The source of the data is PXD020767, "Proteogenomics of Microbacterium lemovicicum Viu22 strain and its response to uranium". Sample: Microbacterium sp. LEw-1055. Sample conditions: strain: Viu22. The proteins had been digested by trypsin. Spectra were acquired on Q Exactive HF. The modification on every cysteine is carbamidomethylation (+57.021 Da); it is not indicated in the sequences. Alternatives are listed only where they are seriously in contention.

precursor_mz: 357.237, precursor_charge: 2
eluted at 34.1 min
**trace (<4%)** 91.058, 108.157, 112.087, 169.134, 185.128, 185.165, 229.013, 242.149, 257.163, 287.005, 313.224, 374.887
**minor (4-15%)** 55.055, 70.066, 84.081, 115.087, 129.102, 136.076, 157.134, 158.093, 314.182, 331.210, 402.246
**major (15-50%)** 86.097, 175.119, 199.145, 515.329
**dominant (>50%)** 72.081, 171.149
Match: VVLAGVR (good); else VVIAGVR (speculative)
Modifications: none; Intensity explained: 81%; Cleavages seen: 4 of 6; Observed mass: 712.459 Da; Residues the ladder does not order: G5-V6
Matched peaks, taking the likeliest candidate: imm(V) (72.081) | imm(L/I) (86.097) | imm(R-NH3) (112.087) | int LA-CO (157.134) | y(1)-NH3 (158.093) | a(2) (171.149) | y(1) (175.119) | int LA (185.128) | b(2) (199.145) | int LAG (242.149) | y(2)-NH3 (257.163) | y(3)-NH3 (314.182) | y(3) (331.210) | y(4) (402.246) | y(5) (515.329)